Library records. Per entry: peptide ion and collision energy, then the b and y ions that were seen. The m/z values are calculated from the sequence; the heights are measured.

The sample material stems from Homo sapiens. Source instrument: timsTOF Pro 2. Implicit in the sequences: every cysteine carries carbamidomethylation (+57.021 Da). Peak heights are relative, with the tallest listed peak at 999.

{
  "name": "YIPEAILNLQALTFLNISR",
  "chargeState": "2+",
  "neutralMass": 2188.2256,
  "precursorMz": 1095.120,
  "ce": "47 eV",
  "m_z": [1686.990,800.455,1034.599,1502.869,963.562,850.478,914.498,687.371,1162.658],
  "intensity": [999,577,555,488,466,244,244,222,222],
  "assignment": ["y(15)","b(7)","y(9)","y(13)","y(8)","y(7)","b(8)","b(6)","y(10)"]
}

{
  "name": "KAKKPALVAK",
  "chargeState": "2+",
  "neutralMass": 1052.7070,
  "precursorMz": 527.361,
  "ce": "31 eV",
  "m_z": [907.609,925.619,456.329,836.572,598.392],
  "intensity": [999,932,833,633,183],
  "assignment": ["b(9)","y(9)","b(4)","b(8)","y(6)"]
}

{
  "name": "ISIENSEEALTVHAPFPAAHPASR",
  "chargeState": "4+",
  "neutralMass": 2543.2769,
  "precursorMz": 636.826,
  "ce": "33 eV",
  "m_z": [973.447,729.884,1051.524,430.241,629.826,355.191,1050.548,994.503,284.154,1116.046,525.778,567.300,561.296,806.427,1121.585,477.251,638.337,1258.644,953.495,712.357,950.987,886.466,403.717,679.360,709.374],
  "intensity": [999,888,810,744,733,633,633,577,566,488,477,455,433,422,422,366,344,344,333,289,266,233,144,133,111],
  "assignment": ["b(9)","y(14)++","y(20)++","y(4)","y(12)++","y(7)++","y(10)","y(19)++","y(5)++","y(21)++","y(10)++","y(5)","y(11)++","y(8)","y(11)","y(9)++","y(6)","y(12)","y(9)","b(13)++","y(18)++","y(17)++","y(8)++","y(13)++","y(7)"]
}

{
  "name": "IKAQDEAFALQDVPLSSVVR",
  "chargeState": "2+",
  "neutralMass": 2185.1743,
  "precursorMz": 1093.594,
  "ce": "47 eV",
  "m_z": [1430.800,1212.695,1639.869,903.457,1429.732,547.320,556.309,757.457,971.552,1099.611,685.352,1283.732,856.525,1330.664,1215.637,974.494],
  "intensity": [999,856,818,753,739,688,661,610,519,519,480,480,324,298,260,130],
  "assignment": ["y(13)","y(11)","b(15)","b(8)","b(13)","y(5)","b(5)","y(7)","y(9)","y(10)","b(6)","y(12)","y(8)","b(12)","b(11)","b(9)"]
}

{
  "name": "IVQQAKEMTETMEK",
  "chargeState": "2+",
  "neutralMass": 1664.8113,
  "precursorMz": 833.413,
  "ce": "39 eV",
  "m_z": [276.155,637.286,508.244,1390.671,1029.540,407.196,1158.582,1519.713],
  "intensity": [999,616,519,416,384,376,256,176],
  "assignment": ["y(2)","y(5)","y(4)","b(12)","b(9)","y(3)","b(10)","b(13)"]
}

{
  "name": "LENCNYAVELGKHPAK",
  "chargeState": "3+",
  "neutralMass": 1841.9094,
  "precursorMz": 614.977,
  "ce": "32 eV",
  "m_z": [606.840,743.877,580.357,978.573,637.378,663.862,452.262,879.505,1049.610,800.899],
  "intensity": [999,837,720,662,569,558,441,325,244,128],
  "assignment": ["y(11)++","y(13)++","y(5)","y(9)","y(6)","y(12)++","y(4)","y(8)","y(10)","y(14)++"]
}

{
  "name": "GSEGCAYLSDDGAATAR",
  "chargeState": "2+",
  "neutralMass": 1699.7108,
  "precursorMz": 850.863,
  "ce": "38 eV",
  "m_z": [661.326,863.385,246.156,489.278,776.353,418.241,976.469,491.155,1370.600,725.256,1354.522,546.299,1427.622,1139.533,1210.570,925.372,838.340,562.193,331.125,347.204,1155.426],
  "intensity": [999,999,820,754,698,528,528,490,462,405,358,273,254,245,236,226,198,141,94,94,94],
  "assignment": ["y(7)","y(9)","y(2)","y(5)","y(8)","y(4)","y(10)","b(5)","y(13)","b(7)","b(14)","y(6)","y(14)","y(11)","y(12)","b(9)","b(8)","b(6)","b(4)","y(3)","b(11)"]
}